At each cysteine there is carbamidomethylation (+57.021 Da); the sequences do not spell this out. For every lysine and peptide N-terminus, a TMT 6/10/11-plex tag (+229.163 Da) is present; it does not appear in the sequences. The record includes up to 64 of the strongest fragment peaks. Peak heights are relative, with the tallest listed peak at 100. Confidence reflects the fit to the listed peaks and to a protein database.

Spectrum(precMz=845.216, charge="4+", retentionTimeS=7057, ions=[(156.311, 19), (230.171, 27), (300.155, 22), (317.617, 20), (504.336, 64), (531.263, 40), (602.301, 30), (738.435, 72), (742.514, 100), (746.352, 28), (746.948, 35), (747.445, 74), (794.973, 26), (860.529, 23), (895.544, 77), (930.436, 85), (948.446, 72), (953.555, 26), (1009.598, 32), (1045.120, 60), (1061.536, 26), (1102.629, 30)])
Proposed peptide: EGN(deam)ASGTTLLDALDAILPPSRPTDKPLR
Match confidence: 85%
Not ruled out: none close
Theoretical neutral mass: 3376.8608 Da
Matched intensity: 77%
Cleavages seen: 11 of 27
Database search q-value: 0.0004
Source protein: Elongation factor 1-alpha (eef1a, Q92005)
Location: 220-247
Neutral mass: 3376.835 Da
Residues whose order the peaks leave open: E1-N3, S5-G6, L13-D14, A15-L17, P18-D24, K25-R28
Peak labels:
230.171 tag ion
300.155 int. LDA
531.263 b3
602.301 b4
738.435 y11-17^2
742.514 y4
746.352 b6
746.948 y11^2
794.973 y12-17^2
895.544 y14^2
930.436 b8-18
948.446 b8
1009.598 y16^2
1045.120 y17^2
1061.536 b9
1102.629 y18^2

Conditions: The sample was obtained from Danio rerio. Sample details: material: testis; time: 21 days exposure. Cleavage enzyme: trypsin. What were the spectra measured on? Q Exactive.